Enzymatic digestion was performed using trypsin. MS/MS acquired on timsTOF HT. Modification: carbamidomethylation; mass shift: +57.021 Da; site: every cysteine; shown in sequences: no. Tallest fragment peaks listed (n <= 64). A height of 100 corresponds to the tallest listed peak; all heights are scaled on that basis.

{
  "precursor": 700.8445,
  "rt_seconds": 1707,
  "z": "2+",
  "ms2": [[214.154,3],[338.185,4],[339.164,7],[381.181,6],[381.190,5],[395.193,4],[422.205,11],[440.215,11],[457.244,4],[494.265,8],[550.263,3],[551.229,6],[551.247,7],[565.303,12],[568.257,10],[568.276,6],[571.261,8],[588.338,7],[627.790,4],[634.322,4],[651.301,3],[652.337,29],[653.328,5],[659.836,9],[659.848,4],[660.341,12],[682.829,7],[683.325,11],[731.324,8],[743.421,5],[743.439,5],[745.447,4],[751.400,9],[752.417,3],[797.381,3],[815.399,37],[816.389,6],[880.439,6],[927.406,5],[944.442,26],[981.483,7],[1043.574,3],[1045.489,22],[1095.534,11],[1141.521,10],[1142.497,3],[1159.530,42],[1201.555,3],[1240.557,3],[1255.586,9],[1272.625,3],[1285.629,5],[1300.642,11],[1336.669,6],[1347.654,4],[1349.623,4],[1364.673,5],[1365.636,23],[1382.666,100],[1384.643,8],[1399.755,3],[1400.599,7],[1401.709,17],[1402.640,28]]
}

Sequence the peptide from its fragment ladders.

Precursor at m/z 700.8445 and 2+, hence neutral mass 1399.674 Da.

y series, read from the C-terminus, starting from water plus a proton (19.018):
y? 381.181: +362.163 = a gap, left open
y? 494.265: +113.084 = L/I
y? 565.303: +71.038 = A
y? 652.337: +87.034 = S
y? 815.399: +163.062 = Y
y? 944.442: +129.043 = E
y? 1045.489: +101.047 = T
y? 1159.530: +114.041 = N
y? 1272.625: +113.095 = L/I
Intact peptide (MH+) less the final y ion: 128.06 = Q

Combined: QLNTEYSAL(362.163 Da). These steps give only the mass of each gap. I and L are not distinguished.

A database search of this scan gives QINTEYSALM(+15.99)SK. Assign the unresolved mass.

362.163 = M(+15.99)SK (calculated 362.162)
Total: 1399.665 Da calculated, 1399.674 Da from the precursor.

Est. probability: 99%
Identified fragments: y(10) (1159.530) | y(7) (815.399) | y(6) (652.337) | y(8) (944.442) | y(9) (1045.489) | y(5) (565.303) | b(4)-NH3 (440.215) | y(10)-CH4SO (1095.534) | y(10)-H2O (1141.521) | y(7)-CH4SO (751.400) | y(11)-NH3 (1255.586) | y(10)-H2O(2+) (571.261) | y(4) (494.265) | y(6)-CH4SO (588.338) | b(3)-NH3 (339.164) | b(5)-H2O (568.276) | y(8)-CH4SO (880.439) | y(3) (381.181) | y(6)-H2O (634.322) | b(3)-H2O (338.185) | b(4) (457.244) | a(2) (214.154) | y(11) (1272.625) | y(7)-H2O (797.381) | y(10)-NH3 (1142.497)